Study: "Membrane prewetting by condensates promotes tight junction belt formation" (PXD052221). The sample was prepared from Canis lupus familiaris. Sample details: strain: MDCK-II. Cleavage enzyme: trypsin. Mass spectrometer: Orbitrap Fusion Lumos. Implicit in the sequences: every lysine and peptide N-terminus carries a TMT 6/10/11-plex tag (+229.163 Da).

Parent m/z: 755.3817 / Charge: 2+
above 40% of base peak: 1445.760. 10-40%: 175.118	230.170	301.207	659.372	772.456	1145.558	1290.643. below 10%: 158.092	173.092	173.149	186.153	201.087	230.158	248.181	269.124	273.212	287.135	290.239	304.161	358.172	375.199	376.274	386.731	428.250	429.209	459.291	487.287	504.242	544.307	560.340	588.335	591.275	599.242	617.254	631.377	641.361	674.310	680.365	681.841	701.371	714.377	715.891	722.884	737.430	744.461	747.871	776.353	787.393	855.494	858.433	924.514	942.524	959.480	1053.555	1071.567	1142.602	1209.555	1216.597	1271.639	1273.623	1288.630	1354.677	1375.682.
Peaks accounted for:
m/z 175.118: y1 +R
m/z 304.161: y2 +E
m/z 375.199: y3 +A
m/z 504.242: y4 +E
m/z 591.275: y5 +S
m/z 1209.555: y10
m/z 301.207: b1 +A
m/z 487.287: b2 +W
m/z 588.335: b3 +T
m/z 659.372: b4 +A
m/z 772.456: b5 +L
m/z 158.092: y1-NH3
m/z 287.135: y2-NH3
m/z 358.172: y3-NH3
m/z 674.310: y6-CH4SO
m/z 787.393: y7-CH4SO
m/z 858.433: y8-CH4SO
m/z 959.480: y9-CH4SO
m/z 1145.558: y10-CH4SO
m/z 641.361: b4-H2O
m/z 855.494: b6-CH4SO
m/z 942.524: b7-CH4SO
m/z 1071.567: b8-CH4SO
m/z 1142.602: b9-CH4SO
m/z 273.212: a1
m/z 459.291: a2
m/z 560.340: a3
m/z 631.377: a4
m/z 744.461: a5
m/z 230.170: cleaved tag
Candidate: AWTALM[Oxidation]SEAER (confidence 99%)
Elemental formula: C62[13C]4H105N16[15N]O21S | Calculated mass: 1508.7496 Da | Precursor mass error: -0.5 ppm | Matched intensity: 49% | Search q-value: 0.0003 | From protein: Protein kinase C and casein kinase substrate in neurons 2 (PACSIN2, A0A8C0M571) | Position in protein: 82-92 | Species: Canis lupus | Order not fixed by the main ion series: none